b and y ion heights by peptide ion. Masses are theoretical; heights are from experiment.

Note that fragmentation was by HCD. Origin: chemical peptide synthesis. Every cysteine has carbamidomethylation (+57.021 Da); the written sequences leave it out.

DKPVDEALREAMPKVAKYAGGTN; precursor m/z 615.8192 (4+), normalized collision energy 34
m/z 133.061 I 100 y1
m/z 234.108 I 13 y2
m/z 244.129 I 34 b2
m/z 291.130 I 2 y3
m/z 341.182 I 2 b3
m/z 348.151 I 3 y4
m/z 419.188 I 2 y5
m/z 440.730 I 2 y9^2
m/z 504.777 I 2 y10^2
m/z 512.775 I 2 b9^2
m/z 527.608 I 2 b14^3
m/z 553.304 I 13 y11^2
m/z 555.277 I 6 b5
m/z 569.307 I 3 y16^3
m/z 582.252 I 3 y6
m/z 584.310 I 5 b16^3
m/z 612.815 I 11 b11^2
m/z 636.000 I 2 y18^3
m/z 654.342 I 4 y13^2
m/z 678.335 I 8 b12^2
m/z 681.363 I 3 b18^3
m/z 707.365 I 5 y20^3
m/z 710.347 I 8 y7
m/z 739.716 I 61 y21^3
m/z 781.384 I 15 y8
m/z 880.452 I 10 y9
m/z 953.496 I 4 y18^2
m/z 1008.547 I 3 y10
m/z 1011.010 I 7 y19^2
m/z 1060.544 I 3 y20^2
m/z 1105.600 I 4 y11

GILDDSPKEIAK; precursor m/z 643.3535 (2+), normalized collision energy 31
m/z 147.113 I 21 y1
m/z 171.113 I 41 b2
m/z 218.150 I 19 y2
m/z 284.197 I 11 b3
m/z 331.234 I 8 y3
m/z 343.216 I 1 y6^2
m/z 386.732 I 4 y7^2
m/z 399.224 I 4 b4
m/z 444.245 I 11 y8^2
m/z 460.277 I 5 y4
m/z 501.759 I 25 y9^2
m/z 514.251 I 2 b5
m/z 558.301 I 100 y10^2
m/z 588.372 I 3 y5
m/z 601.283 I 2 b6
m/z 614.843 I 6 y11^2
m/z 685.424 I 30 y6
m/z 772.456 I 27 y7
m/z 826.430 I 1 b8
m/z 887.483 I 33 y8
m/z 955.473 I 11 b9
m/z 1002.510 I 67 y9
m/z 1068.557 I 8 b10
m/z 1115.594 I 47 y10
m/z 1139.594 I 7 b11

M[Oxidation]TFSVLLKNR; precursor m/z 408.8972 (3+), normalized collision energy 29
m/z 175.119 I 13 y1
m/z 209.132 I 3 y3^2
m/z 249.090 I 8 b2
m/z 265.674 I 11 y4^2
m/z 289.162 I 27 y2
m/z 322.216 I 37 y5^2
m/z 371.750 I 22 y6^2
m/z 396.159 I 4 b3
m/z 415.266 I 100 y7^2
m/z 417.257 I 80 y3
m/z 488.801 I 59 y8^2
m/z 530.341 I 99 y4
m/z 539.324 I 8 y9^2
m/z 643.425 I 100 y5
m/z 742.493 I 19 y6
m/z 829.525 I 30 y7
m/z 976.594 I 1 y8

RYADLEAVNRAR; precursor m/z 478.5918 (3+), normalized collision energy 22
m/z 175.119 I 9 y1
m/z 246.156 I 2 y2
m/z 343.706 I 55 y6^2
m/z 374.685 I 2 b6^2
m/z 410.203 I 3 b7^2
m/z 464.770 I 100 y8^2
m/z 506.236 I 50 b4
m/z 557.802 I 3 y10^2
m/z 594.810 I 5 b10^2
m/z 619.320 I 4 b5
m/z 630.328 I 16 b11^2
m/z 639.333 I 19 y11^2
m/z 748.362 I 22 b6
m/z 819.400 I 5 b7

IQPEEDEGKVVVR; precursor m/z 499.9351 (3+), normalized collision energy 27
m/z 175.119 I 1 y1
m/z 242.150 I 14 b2
m/z 274.187 I 1 y2
m/z 329.224 I 1 y6^2
m/z 373.256 I 2 y3
m/z 393.745 I 1 y7^2
m/z 472.324 I 2 y4
m/z 515.780 I 3 y9^2
m/z 580.301 I 4 y10^2
m/z 600.419 I 1 y5
m/z 628.828 I 100 y11^2
m/z 657.441 I 2 y6
m/z 786.483 I 2 y7
m/z 901.510 I 2 y8
m/z 1030.553 I 3 y9
m/z 1159.595 I 1 y10

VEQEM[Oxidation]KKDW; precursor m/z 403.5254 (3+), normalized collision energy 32
m/z 205.097 I 100 y1
m/z 229.118 I 39 b2
m/z 320.124 I 70 y2
m/z 357.177 I 16 b3
m/z 362.178 I 15 y5^2
m/z 426.700 I 7 y6^2
m/z 448.219 I 94 y3
m/z 490.729 I 19 y7^2
m/z 555.250 I 39 y8^2
m/z 576.314 I 74 y4
m/z 723.349 I 29 y5
m/z 852.392 I 37 y6

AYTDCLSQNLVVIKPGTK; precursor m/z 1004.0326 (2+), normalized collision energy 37
m/z 147.113 I 10 y1
m/z 235.108 I 19 b2
m/z 248.160 I 6 y2
m/z 305.182 I 12 y3
m/z 336.155 I 7 b3
m/z 402.235 I 100 y4
m/z 451.182 I 4 b4
m/z 530.330 I 34 y5
m/z 643.414 I 12 y6
m/z 724.297 I 3 b6
m/z 742.482 I 15 y7
m/z 841.551 I 6 y8
m/z 954.635 I 3 y9
m/z 1068.678 I 6 y10
m/z 1166.515 I 4 b10
m/z 1283.768 I 9 y12

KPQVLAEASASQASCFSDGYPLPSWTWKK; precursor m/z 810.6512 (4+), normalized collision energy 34
m/z 147.113 I 20 y1
m/z 226.155 I 12 b2
m/z 275.208 I 11 y2
m/z 354.214 I 5 b3
m/z 383.727 I 9 b7^2
m/z 419.245 I 7 b8^2
m/z 453.282 I 15 b4
m/z 461.287 I 17 y3
m/z 462.761 I 12 b9^2
m/z 466.753 I 23 y7^2
m/z 523.295 I 7 y8^2
m/z 541.796 I 5 b11^2
m/z 562.335 I 20 y4
m/z 566.366 I 21 b5
m/z 571.821 I 11 y9^2
m/z 637.403 I 32 b6
m/z 641.344 I 12 b13^2
m/z 748.414 I 13 y5
m/z 766.446 I 46 b7
m/z 835.446 I 14 y6
m/z 837.483 I 37 b8
m/z 856.428 I 9 y14^2
m/z 924.515 I 28 b9
m/z 932.499 I 100 y7
m/z 936.443 I 9 y15^2
m/z 979.959 I 9 y16^2
m/z 995.552 I 20 b10
m/z 1015.477 I 16 y17^2
m/z 1082.584 I 7 b11
m/z 1142.636 I 83 y9
m/z 1210.643 I 6 b12
m/z 1362.720 I 13 y11
m/z 1368.712 I 5 b14
m/z 1477.747 I 7 y12

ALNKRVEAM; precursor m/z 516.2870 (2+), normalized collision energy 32
m/z 150.058 I 30 y1
m/z 185.128 I 25 b2
m/z 221.095 I 16 y2
m/z 299.171 I 3 b3
m/z 367.205 I 2 y6^2
m/z 406.243 I 23 b7^2
m/z 424.226 I 43 y7^2
m/z 441.761 I 18 b8^2
m/z 480.768 I 27 y8^2
m/z 583.367 I 6 b5
m/z 605.308 I 21 y5
m/z 682.436 I 3 b6
m/z 733.403 I 29 y6
m/z 811.478 I 25 b7
m/z 847.445 I 100 y7
m/z 882.516 I 14 b8
m/z 960.530 I 4 y8

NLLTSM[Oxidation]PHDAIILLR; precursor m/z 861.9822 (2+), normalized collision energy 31
m/z 175.119 I 12 y1
m/z 228.134 I 45 b2
m/z 288.203 I 5 y2
m/z 341.218 I 34 b3
m/z 401.287 I 9 y3
m/z 442.266 I 10 b4
m/z 475.793 I 7 y8^2
m/z 514.371 I 7 y4
m/z 524.319 I 17 y9^2
m/z 529.298 I 2 b5
m/z 597.837 I 3 y10^2
m/z 627.455 I 4 y5
m/z 641.353 I 7 y11^2
m/z 691.877 I 14 y12^2
m/z 698.492 I 22 y6
m/z 748.419 I 12 y13^2
m/z 804.961 I 2 y14^2
m/z 813.519 I 13 y7
m/z 950.578 I 7 y8
m/z 1025.472 I 2 b9
m/z 1047.631 I 100 y9
m/z 1194.666 I 6 y10
m/z 1209.593 I 2 b11
m/z 1281.698 I 9 y11
m/z 1382.746 I 15 y12
m/z 1495.830 I 4 y13

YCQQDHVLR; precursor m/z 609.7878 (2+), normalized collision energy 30
m/z 175.119 I 28 y1
m/z 288.203 I 27 y2
m/z 324.101 I 39 b2
m/z 387.271 I 21 y3
m/z 448.241 I 8 y7^2
m/z 452.160 I 7 b3
m/z 524.330 I 43 y4
m/z 528.256 I 79 y8^2
m/z 639.357 I 36 y5
m/z 767.416 I 53 y6
m/z 832.304 I 10 b6
m/z 895.474 I 100 y7
m/z 931.373 I 9 b7
m/z 1044.457 I 9 b8
m/z 1055.505 I 14 y8

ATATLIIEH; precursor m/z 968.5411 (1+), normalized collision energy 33
m/z 156.077 I 96 y1
m/z 173.092 I 10 b2
m/z 285.119 I 55 y2
m/z 345.177 I 38 b4
m/z 398.203 I 97 y3
m/z 458.261 I 100 b5
m/z 511.287 I 46 y4
m/z 571.345 I 60 b6
m/z 624.372 I 15 y5
m/z 684.429 I 15 b7
m/z 725.419 I 10 y6

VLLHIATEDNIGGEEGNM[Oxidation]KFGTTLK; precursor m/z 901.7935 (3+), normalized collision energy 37
m/z 147.113 I 39 y1
m/z 213.160 I 50 b2
m/z 260.197 I 23 y2
m/z 326.244 I 7 b3
m/z 361.245 I 16 y3
m/z 462.292 I 10 y4
m/z 463.303 I 100 b4
m/z 471.260 I 3 y8^2
m/z 496.774 I 5 b9^2
m/z 519.314 I 38 y5
m/z 553.796 I 5 b10^2
m/z 556.792 I 3 y10^2
m/z 576.387 I 52 b5
m/z 621.313 I 4 y11^2
m/z 647.424 I 30 b6
m/z 666.382 I 51 y6
m/z 685.835 I 3 y12^2
m/z 742.856 I 6 y14^2
m/z 748.472 I 12 b7
m/z 794.477 I 19 y7
m/z 799.398 I 3 y15^2
m/z 856.420 I 3 y16^2
m/z 877.514 I 24 b8
m/z 941.512 I 4 y8
m/z 992.541 I 37 b9
m/z 1064.497 I 4 y20^2
m/z 1106.584 I 49 b10
m/z 1112.577 I 11 y10
m/z 1121.544 I 3 b21^2
m/z 1219.668 I 6 b11
m/z 1241.620 I 4 y11
m/z 1302.652 I 2 y24^2
m/z 1427.683 I 6 y13
m/z 1484.705 I 13 y14